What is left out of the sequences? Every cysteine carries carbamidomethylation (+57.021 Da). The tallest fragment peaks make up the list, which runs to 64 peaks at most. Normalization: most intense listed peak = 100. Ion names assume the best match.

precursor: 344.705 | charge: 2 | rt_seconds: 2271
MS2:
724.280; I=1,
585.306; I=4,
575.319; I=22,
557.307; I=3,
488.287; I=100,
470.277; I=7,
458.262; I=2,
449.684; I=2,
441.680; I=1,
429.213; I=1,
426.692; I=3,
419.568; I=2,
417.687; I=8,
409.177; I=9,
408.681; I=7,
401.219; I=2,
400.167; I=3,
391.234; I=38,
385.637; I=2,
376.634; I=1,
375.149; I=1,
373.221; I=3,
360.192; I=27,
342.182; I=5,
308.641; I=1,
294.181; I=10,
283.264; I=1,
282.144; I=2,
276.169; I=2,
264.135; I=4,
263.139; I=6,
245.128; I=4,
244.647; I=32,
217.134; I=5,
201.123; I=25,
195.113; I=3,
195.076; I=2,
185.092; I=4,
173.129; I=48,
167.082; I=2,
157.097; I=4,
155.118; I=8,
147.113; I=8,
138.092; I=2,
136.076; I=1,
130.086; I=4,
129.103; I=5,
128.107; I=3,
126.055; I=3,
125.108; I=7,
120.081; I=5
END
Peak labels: y1 (147.113), y2 (294.181), y3 (391.234), y4 (488.287), y4++ (244.647), y5 (575.319), b2 (201.123), y1-H2O (129.103), y1-NH3 (130.086), y2-H2O (276.169), y3-H2O (373.221), y4-H2O (470.277), y5-H2O (557.307), a2 (173.129), int. SP-CO (157.097), int. SP-H2O (167.082), int. SP (185.092), int. PP (195.113), int. PF-CO (217.134), int. PF (245.128), int. SPP-H2O (264.135), int. SPP (282.144), int. PPF (342.182), int. SPPF (429.213), imm(F) (120.081)
Peptide: LSPPFK, probability 0.95
Mods: none
Matched intensity: 76%
Precursor neutral mass: 687.395 Da

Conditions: The sample analysed here came from Homo sapiens. Protease: trypsin. Fragmentation mode: HCD.